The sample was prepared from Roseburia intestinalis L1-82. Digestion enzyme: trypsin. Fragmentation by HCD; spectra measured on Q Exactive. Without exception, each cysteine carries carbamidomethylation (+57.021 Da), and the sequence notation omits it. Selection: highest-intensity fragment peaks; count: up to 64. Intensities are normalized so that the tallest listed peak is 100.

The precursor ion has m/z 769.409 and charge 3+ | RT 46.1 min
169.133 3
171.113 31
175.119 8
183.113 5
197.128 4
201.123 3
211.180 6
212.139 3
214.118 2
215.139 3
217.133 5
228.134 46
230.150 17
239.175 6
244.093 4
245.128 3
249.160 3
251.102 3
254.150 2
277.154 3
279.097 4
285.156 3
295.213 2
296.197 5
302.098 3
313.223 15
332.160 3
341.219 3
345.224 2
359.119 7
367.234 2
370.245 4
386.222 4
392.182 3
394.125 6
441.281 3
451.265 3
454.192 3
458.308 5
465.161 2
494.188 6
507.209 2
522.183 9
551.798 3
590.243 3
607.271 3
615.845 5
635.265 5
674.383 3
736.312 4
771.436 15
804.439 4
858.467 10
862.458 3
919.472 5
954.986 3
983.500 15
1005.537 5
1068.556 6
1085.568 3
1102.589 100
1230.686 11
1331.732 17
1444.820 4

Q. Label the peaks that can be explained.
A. 175.119 y1 +R | 345.224 y3 +VA | 458.308 y4 +L | 674.383 y6 +SE | 771.436 y7 +P | 386.222 y7^2+ | 858.467 y8 +S | 1005.537 y9 +F | 1102.589 y10 +P | 551.798 y10^2+ | 1230.686 y11 +K | 615.845 y11^2+ | 1331.732 y12 +T | 1444.820 y13 +I | 804.439 y14^2+ +Y | 919.472 y16^2+ +DD | 954.986 y17^2+ +A | 983.500 y18^2+ +G | 1068.556 y20^2+ +GL | 171.113 b2 +GL | 228.134 b3 +G | 341.219 b4 +L | 441.281 y4-NH3 | 1085.568 y10-NH3 | 451.265 b6-H2O | 313.223 a4 | 197.128 internal IT-H2O | 212.139 internal TK-H2O | 215.139 internal IT | 217.133 internal PF-CO | 230.150 internal TK | 244.093 internal GAD | 245.128 internal PF | 249.160 internal YI-CO | 251.102 internal DY-CO | 277.154 internal YI | 279.097 internal DY | 302.098 internal ADD | 332.160 internal PFS | 359.119 internal GADD | 392.182 internal DYI | 394.125 internal DDY | 465.161 internal ADDY | 507.209 internal DDYI

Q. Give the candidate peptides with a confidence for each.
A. GLGLGADDYITKPFSPSELVAR
Chance of being right: 99%

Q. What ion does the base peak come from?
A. Assignment for m/z 1102.589: y10, i.e. the last 10 residues (PFSPSELVAR), charge 1+.

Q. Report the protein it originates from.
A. Stage 0 sporulation protein A homolog (srrA_7, C7G8E1), residues 90 to 111.